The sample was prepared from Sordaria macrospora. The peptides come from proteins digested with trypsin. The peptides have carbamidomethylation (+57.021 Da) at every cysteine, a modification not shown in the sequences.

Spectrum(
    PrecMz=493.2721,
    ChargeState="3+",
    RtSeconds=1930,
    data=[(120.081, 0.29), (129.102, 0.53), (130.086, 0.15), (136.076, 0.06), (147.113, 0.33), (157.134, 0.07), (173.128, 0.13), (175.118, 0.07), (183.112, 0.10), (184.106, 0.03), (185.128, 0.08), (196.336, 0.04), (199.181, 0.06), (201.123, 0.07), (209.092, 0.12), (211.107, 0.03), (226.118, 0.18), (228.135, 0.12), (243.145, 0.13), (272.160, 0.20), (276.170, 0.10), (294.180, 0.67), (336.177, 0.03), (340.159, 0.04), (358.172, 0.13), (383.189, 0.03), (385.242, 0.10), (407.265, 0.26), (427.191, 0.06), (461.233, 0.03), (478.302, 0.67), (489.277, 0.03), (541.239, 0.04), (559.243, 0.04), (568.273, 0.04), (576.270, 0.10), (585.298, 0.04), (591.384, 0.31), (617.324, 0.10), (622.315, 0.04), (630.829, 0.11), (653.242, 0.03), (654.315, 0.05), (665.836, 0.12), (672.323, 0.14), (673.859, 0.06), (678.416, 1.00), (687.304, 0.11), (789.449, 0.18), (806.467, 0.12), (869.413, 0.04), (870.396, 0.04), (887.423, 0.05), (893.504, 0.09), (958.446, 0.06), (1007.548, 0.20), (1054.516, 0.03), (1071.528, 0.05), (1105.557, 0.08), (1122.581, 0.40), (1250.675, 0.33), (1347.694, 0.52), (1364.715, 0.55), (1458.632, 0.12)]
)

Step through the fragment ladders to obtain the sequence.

Precursor (3+) at m/z 493.2721: neutral mass 1476.794 Da.

The y series is read from the C-terminus and starts from water plus a proton (19.018):
y1 147.113: +128.095 = K
y2 294.180: +147.067 = F
y3 407.265: +113.085 = L/I
y4 478.302: +71.037 = A
y5 591.384: +113.082 = L/I
y6 678.416: +87.032 = S
y7 806.467: +128.051 = Q
y8 893.504: +87.037 = S
y9 1007.548: +114.044 = N
y10 1122.581: +115.033 = D
y11 1250.675: +128.094 = K
y12 1364.715: +114.040 = N
Delta (MH+ - last y): 113.09 = L/I

b series, read from the N-terminus, starting from a proton (1.007):
b2 228.135: +227.128 = possibly A + R, or L/I + N, or Q + V
b 585.298: +357.163 = a gap that this step does not resolve
b 672.323: +87.025 = S
b 887.423: +215.100 = possibly N + T, or Q + S
b 1071.528: +184.105 = possibly A + L/I
(MH+ - H2O) less the final b ion: 388.26 = a gap that this step does not resolve

Matched peptide: INKDNSQSIALFK. Calculated mass: 1476.794 Da. These steps cannot tell L from I.

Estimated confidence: 99%
Assignments: 147.11 -> y1; 294.18 -> y2; 407.27 -> y3; 478.30 -> y4; 591.38 -> y5; 678.42 -> y6; 806.47 -> y7; 893.50 -> y8; 1007.55 -> y9; 1122.58 -> y10; 1250.68 -> y11; 1364.72 -> y12; 228.14 -> b2; 585.30 -> b5; 672.32 -> b6; 887.42 -> b8; 1071.53 -> b10; 129.10 -> y1-H2O; 130.09 -> y1-NH3; 276.17 -> y2-H2O; 789.45 -> y7-NH3; 1105.56 -> y10-NH3; 617.32 -> y11-NH3²⁺; 1347.69 -> y12-NH3; 673.86 -> y12-H2O²⁺; 211.11 -> b2-NH3; 568.27 -> b5-NH3; 654.32 -> b6-H2O; 869.41 -> b8-H2O; 870.40 -> b8-NH3; 1054.52 -> b10-NH3; 157.13 -> int IA-CO; 173.13 -> int SI-CO; 183.11 -> int SI-H2O; 185.13 -> int IA; 201.12 -> int SI; 243.15 -> int NK; 272.16 -> int SIA; 358.17 -> int NKD; 385.24 -> int SIAL; 120.08 -> Imm-F